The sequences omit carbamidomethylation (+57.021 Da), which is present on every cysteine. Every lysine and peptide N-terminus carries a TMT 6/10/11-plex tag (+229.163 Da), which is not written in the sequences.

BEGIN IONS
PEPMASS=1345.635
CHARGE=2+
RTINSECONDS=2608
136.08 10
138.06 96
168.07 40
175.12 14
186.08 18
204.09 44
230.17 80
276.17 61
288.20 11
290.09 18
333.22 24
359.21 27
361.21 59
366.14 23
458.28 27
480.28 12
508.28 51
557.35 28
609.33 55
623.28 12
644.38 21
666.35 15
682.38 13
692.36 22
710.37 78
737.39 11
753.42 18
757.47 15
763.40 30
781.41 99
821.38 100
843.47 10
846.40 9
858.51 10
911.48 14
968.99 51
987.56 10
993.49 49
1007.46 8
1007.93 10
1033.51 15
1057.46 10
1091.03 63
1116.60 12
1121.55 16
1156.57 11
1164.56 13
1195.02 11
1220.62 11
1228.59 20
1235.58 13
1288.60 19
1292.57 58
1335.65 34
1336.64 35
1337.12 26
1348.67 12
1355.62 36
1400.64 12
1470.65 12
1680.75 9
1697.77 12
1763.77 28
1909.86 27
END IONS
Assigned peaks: tag ion (230.17), a1 (333.22), b1 (361.21), a2 (480.28), b2 (508.28), b3 (609.33), a4 (682.38), b4-H2O (692.36), b4 (710.37), a5 (753.42), b5-H2O (763.40), b5 (781.41), b12^2 (911.48), b13^2 (968.99), b7 (993.49), b14^2 (1033.51), b15^2 (1091.03), b8 (1121.55), b16^2 (1164.56), b9 (1220.62), b17^2 (1228.59), b10 (1335.65), b10 iso1 (1336.64), parent-NH3^2 (1337.12), y9 (1355.62), y10 (1470.65), y12-NH3 (1680.75), y12 (1697.77), y14 (1909.86)
Rank 1: MFTTAPDQVDKEDEDFQES [very high, 99%]
Modifications: only the fixed ones
Calculated monoisotopic mass: 2689.2471 Da
Share of listed intensity explained: 54%
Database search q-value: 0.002
Protein: Ceruloplasmin (Cp, Q61147)
Specificity: one end was not made by the enzyme
Stretches of unproven order: P6-D7, K11-E12, E18-S19

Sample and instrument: Sample species: Mus musculus. Sample details: strain: NOD; fraction: HiRIEF fraction 02. Protein digestion was performed with trypsin. Measured on Q Exactive HF (HCD).